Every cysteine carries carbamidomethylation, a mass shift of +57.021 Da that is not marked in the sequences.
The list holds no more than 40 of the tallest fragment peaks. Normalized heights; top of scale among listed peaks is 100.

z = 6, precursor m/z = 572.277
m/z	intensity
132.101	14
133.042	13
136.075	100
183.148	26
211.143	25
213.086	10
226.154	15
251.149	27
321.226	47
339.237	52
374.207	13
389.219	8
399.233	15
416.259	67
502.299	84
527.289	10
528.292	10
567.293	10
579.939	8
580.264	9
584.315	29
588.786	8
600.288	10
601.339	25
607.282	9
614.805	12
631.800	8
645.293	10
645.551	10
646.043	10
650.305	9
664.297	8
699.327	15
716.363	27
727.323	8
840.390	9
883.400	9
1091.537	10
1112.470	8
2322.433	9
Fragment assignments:
* 132.10 = y1
* 133.04 = imm(C(cam))
* 136.08 = imm(Y)
* 183.15 = PL-28 internal
* 211.14 = PL internal
* 213.09 = PD internal
* 226.15 = b2
* 251.15 = HI internal
* 321.23 = b3-18
* 339.24 = b3
* 374.21 = PLY internal
* 399.23 = y3-17
* 416.26 = y3
* 502.30 = b4
* 527.29 = y4-17
* 584.32 = y5-17
* 601.34 = y5
* 614.81 = b10^2
* 716.36 = y6
* 1091.54 = b9
Hits:
  KPLYPDDYVHISSKPCDLHCSTVDGQRQL (highly likely, 90%)
Modified residues: only the fixed ones; Formula: C148H230N42O48S2; Explained intensity: 77%; Backbone bonds with an ion: 9 of 28; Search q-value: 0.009; From protein: ADAMTS-like protein 2 (Adamtsl2, Q7TSK7); Residues: 133-161; Neutral mass: 3427.618 Da; Order taken from the database: K1-P2, P5-V9, I11-V23, G25-Q26, R27-Q28

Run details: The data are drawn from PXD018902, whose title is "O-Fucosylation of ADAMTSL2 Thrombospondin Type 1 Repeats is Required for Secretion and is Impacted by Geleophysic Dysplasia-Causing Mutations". Sample origin: Mus musculus. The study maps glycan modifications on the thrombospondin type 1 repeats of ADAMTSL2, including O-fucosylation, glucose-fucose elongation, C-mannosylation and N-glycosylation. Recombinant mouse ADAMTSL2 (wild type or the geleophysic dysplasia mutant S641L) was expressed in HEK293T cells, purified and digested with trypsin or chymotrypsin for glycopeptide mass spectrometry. Conditions of this sample: strain: HEK293T (expression host); material: purified recombinant ADAMTSL2-Myc-6xHis protein. The digesting enzyme was chymotrypsin. Fragment spectra were generated by HCD and measured on Q Exactive.